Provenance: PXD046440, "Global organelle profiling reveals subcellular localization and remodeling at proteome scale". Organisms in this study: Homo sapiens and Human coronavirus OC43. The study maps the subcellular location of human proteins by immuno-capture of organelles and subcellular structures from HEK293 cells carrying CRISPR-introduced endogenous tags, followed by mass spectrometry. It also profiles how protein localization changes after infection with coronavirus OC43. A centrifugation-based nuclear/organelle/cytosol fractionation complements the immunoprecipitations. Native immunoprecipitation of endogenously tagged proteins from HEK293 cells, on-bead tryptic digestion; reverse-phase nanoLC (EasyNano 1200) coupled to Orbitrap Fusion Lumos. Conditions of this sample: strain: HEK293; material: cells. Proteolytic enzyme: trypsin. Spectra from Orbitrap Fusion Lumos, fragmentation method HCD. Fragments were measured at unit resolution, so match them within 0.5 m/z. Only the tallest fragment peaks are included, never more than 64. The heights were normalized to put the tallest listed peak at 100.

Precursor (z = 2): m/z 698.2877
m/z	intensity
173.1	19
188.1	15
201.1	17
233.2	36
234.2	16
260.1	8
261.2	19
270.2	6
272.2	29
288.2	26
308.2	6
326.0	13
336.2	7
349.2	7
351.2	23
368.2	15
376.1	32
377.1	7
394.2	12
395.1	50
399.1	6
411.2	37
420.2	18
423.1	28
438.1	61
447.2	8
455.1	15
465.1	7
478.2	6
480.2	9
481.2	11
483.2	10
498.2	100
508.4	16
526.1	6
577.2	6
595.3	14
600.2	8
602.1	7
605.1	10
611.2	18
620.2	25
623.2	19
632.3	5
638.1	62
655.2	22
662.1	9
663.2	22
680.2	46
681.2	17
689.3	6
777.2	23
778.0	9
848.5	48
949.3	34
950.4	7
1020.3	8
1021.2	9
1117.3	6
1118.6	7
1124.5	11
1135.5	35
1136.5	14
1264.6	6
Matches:
* MEDATANGQEDSK [99%]
Modified residues: none; Calculated monoisotopic mass: 1394.5620 Da; Error: -0.8 ppm; Intensity explained: 27%; Backbone bonds with an ion: 9 of 12; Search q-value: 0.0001
Explained peaks: [(233.2, "a_2"), (261.2, "b_2"), (349.2, "y_3"), (376.1, "b_3"), (377.1, "b_3 iso1"), (447.2, "b_4"), (478.2, "y_4"), (663.2, "y_6"), (689.3, "precursor-H2O(2+)"), (777.2, "y_7"), (848.5, "y_8"), (949.3, "y_9"), (950.4, "y_9 iso1"), (1020.3, "y_10"), (1117.3, "y_11-H2O"), (1118.6, "y_11-NH3"), (1135.5, "y_11"), (1136.5, "y_11 iso1"), (1264.6, "y_12")]